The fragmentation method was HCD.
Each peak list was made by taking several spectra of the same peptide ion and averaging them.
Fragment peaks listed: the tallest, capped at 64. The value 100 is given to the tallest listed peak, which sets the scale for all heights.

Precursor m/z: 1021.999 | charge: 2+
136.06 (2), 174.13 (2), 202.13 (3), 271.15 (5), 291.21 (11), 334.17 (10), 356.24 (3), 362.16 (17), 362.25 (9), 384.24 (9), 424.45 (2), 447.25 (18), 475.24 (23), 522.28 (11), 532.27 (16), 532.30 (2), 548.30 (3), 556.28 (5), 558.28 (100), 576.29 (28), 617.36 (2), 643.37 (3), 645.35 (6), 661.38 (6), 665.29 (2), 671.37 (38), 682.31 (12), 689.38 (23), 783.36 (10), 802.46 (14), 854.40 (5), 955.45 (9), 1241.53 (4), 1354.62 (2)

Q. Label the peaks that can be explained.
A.
y1: 291.21
y2: 362.25
y3: 522.28
y4: 682.31
y5: 783.36
y6: 854.40
y7: 955.45
y11: 1241.53
y12: 1354.62
b1: 202.13
b2: 362.16
b3: 475.24
b4: 576.29
b5: 689.38
b6: 802.46
y4-17: 665.29
b4-18: 558.28
b5-18: 671.37
a1: 174.13
a2: 334.17
a3: 447.25
a4: 548.30
a5: 661.38

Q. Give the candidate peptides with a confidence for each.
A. [iTRAQ4plex]-GC[Carbamidomethyl]ITIIGGGDTATC[Carbamidomethyl]C[Carbamidomethyl]AK[iTRAQ4plex] 0.99

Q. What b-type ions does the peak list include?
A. b1, b2, b3, b4, b5 and b6.

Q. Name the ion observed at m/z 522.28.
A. Peak m/z 522.28 -> y3: the last 3 residues (CAK), charge 1+.

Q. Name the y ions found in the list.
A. y1, y2, y3, y4, y5, y6, y7, y11 and y12.